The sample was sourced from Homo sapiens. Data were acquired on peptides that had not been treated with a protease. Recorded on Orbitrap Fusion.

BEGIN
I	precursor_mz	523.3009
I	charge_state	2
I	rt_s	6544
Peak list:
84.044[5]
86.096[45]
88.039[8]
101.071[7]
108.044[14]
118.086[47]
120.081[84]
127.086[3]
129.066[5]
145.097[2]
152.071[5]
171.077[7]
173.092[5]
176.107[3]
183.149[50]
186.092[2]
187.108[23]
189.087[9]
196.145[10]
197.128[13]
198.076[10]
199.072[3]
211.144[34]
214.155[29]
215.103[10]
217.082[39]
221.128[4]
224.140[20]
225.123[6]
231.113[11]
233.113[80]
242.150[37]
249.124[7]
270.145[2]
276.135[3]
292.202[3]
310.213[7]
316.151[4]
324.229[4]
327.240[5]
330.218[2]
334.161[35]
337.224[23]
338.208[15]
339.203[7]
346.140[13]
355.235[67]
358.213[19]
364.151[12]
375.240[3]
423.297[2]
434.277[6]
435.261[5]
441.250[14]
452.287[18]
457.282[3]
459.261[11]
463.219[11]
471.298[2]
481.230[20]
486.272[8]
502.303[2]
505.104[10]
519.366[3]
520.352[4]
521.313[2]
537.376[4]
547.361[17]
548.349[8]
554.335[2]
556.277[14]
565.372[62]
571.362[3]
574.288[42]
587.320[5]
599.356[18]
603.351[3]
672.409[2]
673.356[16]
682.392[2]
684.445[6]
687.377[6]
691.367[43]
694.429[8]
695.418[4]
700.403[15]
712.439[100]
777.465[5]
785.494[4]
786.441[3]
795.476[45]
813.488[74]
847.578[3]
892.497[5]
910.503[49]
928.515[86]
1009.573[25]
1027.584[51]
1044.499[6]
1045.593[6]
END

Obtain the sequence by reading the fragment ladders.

Precursor neutral mass is 1044.587 Da (m/z 523.3009, charge state 2+).

The y-ion series, read from the C-terminus, with a start of 19.018 (water plus a proton):
y1 118.086: +99.068 = V
y2 233.113: +115.027 = D
y3 334.161: +101.048 = T
y4 481.230: +147.069 = F
y6 691.367: +210.137 = a gap consistent with L/I + P
Last y ion to whole peptide (MH+): 354.23 = a gap of unknown composition

b series, read from the N-terminus, starting from a proton (1.007):
b2 242.150: +241.143 = a gap consistent with L/I + Q
b3 355.235: +113.085 = L/I
b4 452.287: +97.052 = P
b5 565.372: +113.085 = L/I
b6 712.439: +147.067 = F
b7 813.488: +101.049 = T
b8 928.515: +115.027 = D
Taking water and the last b ion from MH+ leaves 99.07 = V

From these steps alone: [241.143]LPLFTDV. L is written for L/I.

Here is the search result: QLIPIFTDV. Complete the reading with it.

QL accounts for the 241.143 gap (calc. 241.143).
Total: 1044.586 Da calculated, 1044.587 Da from the precursor.

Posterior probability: 99%
Assigned peaks:
84.044  Q-NH3 immonium
86.096  L/I immonium
88.039  D immonium
101.071  a1
118.086  y1
120.081  F immonium
183.149  internal IP-CO
189.087  internal TD-CO
199.072  internal TD-H2O
211.144  internal IP
214.155  a2
215.103  y2-H2O
217.082  internal TD
221.128  internal FT-CO
224.140  b2-H2O
225.123  b2-NH3
231.113  internal FT-H2O
233.113  y2
242.150  b2
249.124  internal FT
316.151  y3-H2O
324.229  internal LIP
327.240  a3
334.161  y3
337.224  b3-H2O
338.208  b3-NH3
346.140  internal FTD-H2O
355.235  b3
358.213  internal PIF
364.151  internal FTD
434.277  b4-H2O
435.261  b4-NH3
452.287  b4
459.261  internal PIFT
463.219  y4-H2O
471.298  internal IPIF
481.230  y4
537.376  a5
547.361  b5-H2O
548.349  b5-NH3
565.372  b5
574.288  internal PIFTD
673.356  y6-H2O
684.445  a6
691.367  y6
694.429  b6-H2O
695.418  b6-NH3
712.439  b6
785.494  a7
786.441  y7-H2O
795.476  b7-H2O
813.488  b7
910.503  b8-H2O
928.515  b8
1045.593  prec